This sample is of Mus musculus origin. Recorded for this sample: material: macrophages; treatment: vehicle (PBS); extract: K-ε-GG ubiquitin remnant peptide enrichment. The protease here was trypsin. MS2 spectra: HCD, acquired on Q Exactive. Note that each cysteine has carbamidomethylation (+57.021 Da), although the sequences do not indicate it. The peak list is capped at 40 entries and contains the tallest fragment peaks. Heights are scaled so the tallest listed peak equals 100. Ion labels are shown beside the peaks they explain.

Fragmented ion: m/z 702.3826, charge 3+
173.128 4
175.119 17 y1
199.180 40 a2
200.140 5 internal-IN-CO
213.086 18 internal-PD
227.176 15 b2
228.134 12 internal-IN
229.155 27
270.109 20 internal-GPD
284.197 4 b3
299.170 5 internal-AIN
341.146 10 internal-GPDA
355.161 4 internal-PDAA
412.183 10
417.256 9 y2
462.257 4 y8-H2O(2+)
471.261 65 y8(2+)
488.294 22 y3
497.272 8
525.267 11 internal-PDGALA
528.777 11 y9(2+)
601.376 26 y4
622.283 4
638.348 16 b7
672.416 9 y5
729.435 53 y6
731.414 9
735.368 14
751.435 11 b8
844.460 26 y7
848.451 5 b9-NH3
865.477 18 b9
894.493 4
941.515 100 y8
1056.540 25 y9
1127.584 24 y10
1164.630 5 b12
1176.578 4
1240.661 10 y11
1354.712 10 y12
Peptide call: LLGPDAAINLADPDGALAK[GG]R (prob. 99%)
Molecular formula: C91H153N27O30
Precursor mass error: -0.8 ppm
Intensity explained: 88%
Backbone bonds with an ion: 15 of 19
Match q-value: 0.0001
Species: Mus musculus